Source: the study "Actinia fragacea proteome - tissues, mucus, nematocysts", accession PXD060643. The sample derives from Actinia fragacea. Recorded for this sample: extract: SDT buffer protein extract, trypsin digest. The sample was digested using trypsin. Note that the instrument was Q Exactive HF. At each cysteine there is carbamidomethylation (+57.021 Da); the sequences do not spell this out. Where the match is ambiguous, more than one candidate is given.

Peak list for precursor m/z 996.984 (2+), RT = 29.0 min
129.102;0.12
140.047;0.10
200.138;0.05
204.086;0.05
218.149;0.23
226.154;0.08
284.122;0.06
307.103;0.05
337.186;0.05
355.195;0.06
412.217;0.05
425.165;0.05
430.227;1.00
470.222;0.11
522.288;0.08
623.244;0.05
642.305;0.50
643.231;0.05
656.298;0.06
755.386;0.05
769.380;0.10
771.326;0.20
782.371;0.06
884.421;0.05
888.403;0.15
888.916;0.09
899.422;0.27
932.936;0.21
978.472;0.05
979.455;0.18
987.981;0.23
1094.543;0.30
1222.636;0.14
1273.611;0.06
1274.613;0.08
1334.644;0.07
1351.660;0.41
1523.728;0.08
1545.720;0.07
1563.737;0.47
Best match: KPEDWDKPQNIPDPDAK
Match confidence: 0.99
Molecular formula: C88H133N23O30
Share of listed intensity explained: 86%
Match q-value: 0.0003
Protein match: Calreticulin (LOC116307343, A0A6P8J0L6)
Order not fixed by the main ion series: P8-N10, P12-D13, P14-D15, A16-K17
Fragment annotation: 218.149: y2; 430.227: y4; 642.305: y6; 755.386: y7; 1094.543: y10; 1222.636: y11; 1523.728: y13; 932.936: y16^2; 226.154: b2; 355.195: b3; 470.222: b4; 656.298: b5; 771.326: b6; 899.422: b7; 1351.660: b11; 1563.737: b13; 782.371: b13^2; 888.403: b15^2; 129.102: y1-18; 200.138: y2-18; 412.217: y4-18; 337.186: b3-18; 979.455: b8-17; 1545.720: b13-18; 987.981: parent-18^2; 284.122: internal-PDA; 425.165: internal-PDPD; 643.231: internal-PEDWD